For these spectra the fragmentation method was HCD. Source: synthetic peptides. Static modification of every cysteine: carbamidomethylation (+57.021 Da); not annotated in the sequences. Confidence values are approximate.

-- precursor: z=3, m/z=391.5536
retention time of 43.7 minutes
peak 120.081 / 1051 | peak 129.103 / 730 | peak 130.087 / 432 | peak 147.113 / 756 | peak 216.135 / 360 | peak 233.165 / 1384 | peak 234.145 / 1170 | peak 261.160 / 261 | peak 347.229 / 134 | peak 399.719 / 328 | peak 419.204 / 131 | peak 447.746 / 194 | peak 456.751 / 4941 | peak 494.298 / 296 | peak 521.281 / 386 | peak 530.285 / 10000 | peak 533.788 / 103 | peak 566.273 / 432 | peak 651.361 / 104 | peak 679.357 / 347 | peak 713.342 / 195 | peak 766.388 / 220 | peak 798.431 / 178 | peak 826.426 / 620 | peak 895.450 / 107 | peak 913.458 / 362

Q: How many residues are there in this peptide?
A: Its length is 9 residues.

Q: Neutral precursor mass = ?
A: 1171.639 Da [(m/z − 1.00728) × 3].

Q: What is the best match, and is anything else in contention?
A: IFFRDFLSK
ID confidence: almost certain

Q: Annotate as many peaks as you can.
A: {"immonium F": 120.081, "y1-18": 129.103, "y1-17": 130.087, "y1": 147.113, "y2-18": 216.135, "a2": 233.165, "y2": 234.145, "b2": 261.160, "y3": 347.229, "internal-FRD": 419.204, "y7-18^2+": 447.746, "y7^2+": 456.751, "y4": 494.298, "y8-18^2+": 521.281, "y8^2+": 530.285, "internal-FFRD": 566.273, "a5": 651.361, "b5": 679.357, "a6": 798.431, "b6": 826.426}

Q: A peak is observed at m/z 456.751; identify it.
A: What appears at m/z 456.751 is y7^2+, namely the last 7 residues (FRDFLSK), charge 2+.